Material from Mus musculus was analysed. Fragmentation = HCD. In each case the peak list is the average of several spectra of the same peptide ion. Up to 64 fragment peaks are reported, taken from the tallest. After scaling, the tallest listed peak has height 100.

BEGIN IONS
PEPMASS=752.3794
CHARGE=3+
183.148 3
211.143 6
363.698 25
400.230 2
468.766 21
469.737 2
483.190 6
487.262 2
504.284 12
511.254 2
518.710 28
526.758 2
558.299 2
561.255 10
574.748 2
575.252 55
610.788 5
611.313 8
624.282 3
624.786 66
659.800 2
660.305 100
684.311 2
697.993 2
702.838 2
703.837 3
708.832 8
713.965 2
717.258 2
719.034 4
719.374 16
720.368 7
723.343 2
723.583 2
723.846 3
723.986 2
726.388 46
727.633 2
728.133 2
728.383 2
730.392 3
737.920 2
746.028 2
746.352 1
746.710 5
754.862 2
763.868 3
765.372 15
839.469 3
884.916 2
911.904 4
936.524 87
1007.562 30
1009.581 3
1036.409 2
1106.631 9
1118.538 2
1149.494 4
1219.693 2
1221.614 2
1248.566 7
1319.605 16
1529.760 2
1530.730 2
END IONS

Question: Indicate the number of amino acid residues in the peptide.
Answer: 19 residues long.

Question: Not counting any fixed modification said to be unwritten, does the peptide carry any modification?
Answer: Yes. Modification(s): an iTRAQ 4-plex tag on the N-terminus, phosphorylation on S3 and carbamidomethylation on C4.

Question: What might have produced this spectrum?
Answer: [+144.1021]-RHS[+79.9663]C[+57.0215]AEALVAPLPAASPQR - 0.99

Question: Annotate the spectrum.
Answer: internal PL-28 (183.148), internal PL (211.143), y7^2 (363.698), y3 (400.230), y9^2 (468.766), b6^2 (483.190), y4 (487.262), y10^2 (504.284), b7^2 (518.710), y5 (558.299), b8^2 (575.252), b9^2 (624.786), b10^2 (660.305), b11^2 (708.832), y7 (726.388), b12^2 (765.372), y8 (839.469), y9 (936.524), y10 (1007.562), b7 (1036.409), y11 (1106.631), b8 (1149.494), b9 (1248.566), b10 (1319.605)

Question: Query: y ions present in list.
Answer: y3, y4, y5, y7, y8, y9, y10 and y11.

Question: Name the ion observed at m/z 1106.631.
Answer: m/z: 1106.631 | Ion: y11 | Description: the last 11 residues (VAPLPAASPQR), charge 1+

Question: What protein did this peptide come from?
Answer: Nuclear factor of activated T-cells, cytoplasmic 2 (Nfatc2, Q60591), residues 255 to 273.